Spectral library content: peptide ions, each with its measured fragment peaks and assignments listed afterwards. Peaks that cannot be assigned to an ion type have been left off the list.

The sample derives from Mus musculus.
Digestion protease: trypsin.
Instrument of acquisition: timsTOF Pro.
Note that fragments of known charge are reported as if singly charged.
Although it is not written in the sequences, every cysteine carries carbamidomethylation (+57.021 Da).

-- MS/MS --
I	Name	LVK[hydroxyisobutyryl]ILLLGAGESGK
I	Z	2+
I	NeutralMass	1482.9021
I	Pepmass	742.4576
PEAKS
291.161 | 2.8 "y3"
409.277 | 4.8 "b3-H2O"
427.290 | 38.8 "b3"
477.231 | 6.1 "y5"
540.375 | 24.8 "b4"
605.291 | 40.6 "y7"
653.459 | 12.2 "b5"
718.371 | 26.3 "y8"
766.543 | 24.0 "b6"
831.459 | 18.9 "y9"
879.620 | 8.5 "b7"
944.542 | 36.0 "y10"
1057.628 | 27.4 "y11"
1271.755 | 42.7 "y12"
1370.843 | 6.1 "y13"
1483.910 | 100.0 "precursor"
Match probability: 90%

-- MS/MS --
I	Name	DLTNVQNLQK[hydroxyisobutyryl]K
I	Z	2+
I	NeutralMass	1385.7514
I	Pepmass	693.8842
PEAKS
229.119 | 1.7 "b2"
361.246 | 6.7 "y2"
426.201 | 1.4 "b4-H2O"
443.229 | 1.1 "int. TNVQ"
444.211 | 3.4 "b4"
472.283 | 1.5 "y7²⁺"
489.306 | 6.7 "y3"
515.285 | 4.1 "a5"
525.269 | 1.6 "b5-H2O"
543.278 | 13.0 "b5"
602.388 | 4.7 "y4"
654.304 | 1.7 "b6-NH3"
671.338 | 3.9 "b6"
716.432 | 14.8 "y5"
785.383 | 2.8 "b7"
827.456 | 3.5 "y6-NH3"
844.491 | 43.1 "y6"
898.460 | 4.4 "b8"
943.557 | 11.6 "y7"
1040.582 | 1.2 "y8-NH3"
1057.603 | 17.1 "y8"
1141.626 | 7.7 "y9-NH3"
1158.647 | 21.8 "y9"
1240.652 | 4.0 "b10"
1271.734 | 1.9 "y10"
1386.755 | 100.0 "precursor"
Match probability: 90%

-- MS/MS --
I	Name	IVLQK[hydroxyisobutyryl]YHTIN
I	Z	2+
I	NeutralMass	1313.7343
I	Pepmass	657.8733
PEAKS
213.159 | 2.1 "b2"
301.130 | 1.8 "int. YH"
326.246 | 1.8 "b3"
341.216 | 1.1 "int. VLQ"
454.302 | 4.5 "b4"
484.252 | 1.6 "y4"
640.436 | 3.9 "a5"
647.316 | 19.3 "y5"
651.410 | 2.1 "b5-NH3"
668.434 | 5.9 "b5"
831.495 | 4.4 "b6"
843.427 | 1.4 "y6-H2O"
861.444 | 25.9 "y6"
972.482 | 6.9 "y7-NH3"
989.504 | 43.2 "y7"
1051.591 | 4.8 "b8-H2O"
1069.606 | 16.2 "b8"
1084.583 | 2.0 "y8-H2O"
1085.568 | 1.1 "y8-NH3"
1102.589 | 87.3 "y8"
1154.688 | 8.4 "a9"
1164.665 | 3.4 "b9-H2O"
1182.685 | 15.9 "b9"
1201.654 | 13.4 "y9"
1314.743 | 100.0 "precursor"
Match probability: 90%

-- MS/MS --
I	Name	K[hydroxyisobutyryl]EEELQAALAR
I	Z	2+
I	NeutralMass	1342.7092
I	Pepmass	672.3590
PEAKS
316.188 | 2.0 "a2"
344.181 | 4.9 "b2"
430.278 | 1.1 "y4"
501.316 | 2.9 "y5"
602.272 | 2.4 "b4"
663.354 | 5.1 "precursor-H2O²⁺"
687.354 | 1.0 "a5"
715.355 | 1.1 "b5"
742.454 | 1.9 "y7"
871.500 | 1.4 "y8"
1000.541 | 11.0 "y9"
1129.587 | 2.5 "y10"
1343.714 | 100.0 "precursor"
Match probability: 90%